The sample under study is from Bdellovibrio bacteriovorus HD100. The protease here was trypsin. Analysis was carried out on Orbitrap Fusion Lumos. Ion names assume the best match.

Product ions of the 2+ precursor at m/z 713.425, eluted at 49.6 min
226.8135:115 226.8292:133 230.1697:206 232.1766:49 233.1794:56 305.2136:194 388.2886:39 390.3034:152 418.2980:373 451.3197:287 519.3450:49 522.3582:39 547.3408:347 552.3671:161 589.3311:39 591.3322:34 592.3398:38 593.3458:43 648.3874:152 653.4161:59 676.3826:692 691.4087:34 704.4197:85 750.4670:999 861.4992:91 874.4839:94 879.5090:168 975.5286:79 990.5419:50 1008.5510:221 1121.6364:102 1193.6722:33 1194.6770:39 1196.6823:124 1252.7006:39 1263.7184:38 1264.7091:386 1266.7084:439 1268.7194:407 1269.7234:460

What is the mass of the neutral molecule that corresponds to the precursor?
Take the m/z, subtract 1.00728, multiply what remains by 2, and you get 1424.835 Da.

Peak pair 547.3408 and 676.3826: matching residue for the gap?
A difference of 129.0418 is observed; it matches glutamate (E), residue mass 129.0426.

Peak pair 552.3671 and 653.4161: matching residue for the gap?
The interval measures 101.0490 and matches threonine (T), residue mass 101.0477.

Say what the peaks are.
cleaved tag	305.2136
a1+	390.3034
b1+	418.2980
y1+	451.3197
a2+	519.3450
b2+	547.3408
y2+	552.3671
a3+	648.3874
y3+	653.4161
b3+	676.3826
prec-H2O++	704.4197
y4+	750.4670
y5-H2O+	861.4992
b5+	874.4839
y5+	879.5090
b6+	975.5286
y6-H2O+	990.5419
y6+	1008.5510

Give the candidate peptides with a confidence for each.
(tmtpro)-LEEPTTK(tmtpro)
Estimated confidence: almost certain, 99%